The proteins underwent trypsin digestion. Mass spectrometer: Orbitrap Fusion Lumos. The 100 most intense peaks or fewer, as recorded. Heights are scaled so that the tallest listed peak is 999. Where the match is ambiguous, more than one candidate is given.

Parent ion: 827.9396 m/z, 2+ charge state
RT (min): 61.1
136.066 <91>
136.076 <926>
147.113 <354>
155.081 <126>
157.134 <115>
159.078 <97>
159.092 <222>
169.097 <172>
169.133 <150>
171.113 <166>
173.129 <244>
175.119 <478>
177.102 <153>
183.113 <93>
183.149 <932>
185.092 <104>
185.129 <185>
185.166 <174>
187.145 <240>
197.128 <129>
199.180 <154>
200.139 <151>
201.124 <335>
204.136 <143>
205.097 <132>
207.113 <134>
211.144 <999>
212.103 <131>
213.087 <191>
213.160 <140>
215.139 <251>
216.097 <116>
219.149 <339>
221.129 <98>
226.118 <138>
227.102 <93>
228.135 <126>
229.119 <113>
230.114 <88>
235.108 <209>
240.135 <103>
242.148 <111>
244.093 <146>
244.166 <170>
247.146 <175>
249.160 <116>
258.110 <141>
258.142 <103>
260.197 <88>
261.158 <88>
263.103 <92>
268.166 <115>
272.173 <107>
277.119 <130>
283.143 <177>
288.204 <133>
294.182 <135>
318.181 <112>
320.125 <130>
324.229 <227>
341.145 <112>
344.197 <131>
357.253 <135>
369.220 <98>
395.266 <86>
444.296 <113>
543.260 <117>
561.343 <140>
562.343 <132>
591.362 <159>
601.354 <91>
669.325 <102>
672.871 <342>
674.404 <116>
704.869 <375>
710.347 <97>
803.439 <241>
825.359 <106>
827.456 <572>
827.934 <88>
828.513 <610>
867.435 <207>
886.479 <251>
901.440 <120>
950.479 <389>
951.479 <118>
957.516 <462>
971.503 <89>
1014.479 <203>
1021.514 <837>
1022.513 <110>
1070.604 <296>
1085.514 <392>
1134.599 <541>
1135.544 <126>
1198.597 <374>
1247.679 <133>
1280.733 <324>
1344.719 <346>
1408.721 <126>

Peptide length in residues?
Its length is 14 residues.

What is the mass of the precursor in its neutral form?
Evaluating 2 × (m/z − 1.00728) gives 1653.865 Da.

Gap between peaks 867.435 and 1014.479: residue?
Gap 147.044: methionine (M) with oxidation, residue mass 147.035.

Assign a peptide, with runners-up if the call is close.
VFPLLAM[Oxidation]EM[Oxidation]FGVIR
Assignment confidence: 99%

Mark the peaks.
175.119 -> y1; 219.149 -> a2; 247.146 -> b2; 288.204 -> y2; 344.197 -> b3; 444.296 -> y4; 543.260 -> y9++; 591.362 -> y5; 672.871 -> y12-CH4SO++; 704.869 -> y12++; 803.439 -> y7-CH4SO; 827.934 -> parent++; 867.435 -> y7; 950.479 -> y8-CH4SO; 951.479 -> y8-CH4SO M+1; 1014.479 -> y8; 1021.514 -> y9-CH4SO; 1022.513 -> y9-CH4SO M+1; 1085.514 -> y9; 1134.599 -> y10-CH4SO; 1198.597 -> y10; 1247.679 -> y11-CH4SO; 1408.721 -> y12

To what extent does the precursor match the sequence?
m/z calculated: 827.9384. Resulting error: +1.4 ppm.

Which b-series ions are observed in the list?
b2 and b3.

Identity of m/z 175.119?
m/z 175.119 is assigned as y1, that is, the last residue (R), charge 1+.

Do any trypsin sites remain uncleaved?
None present.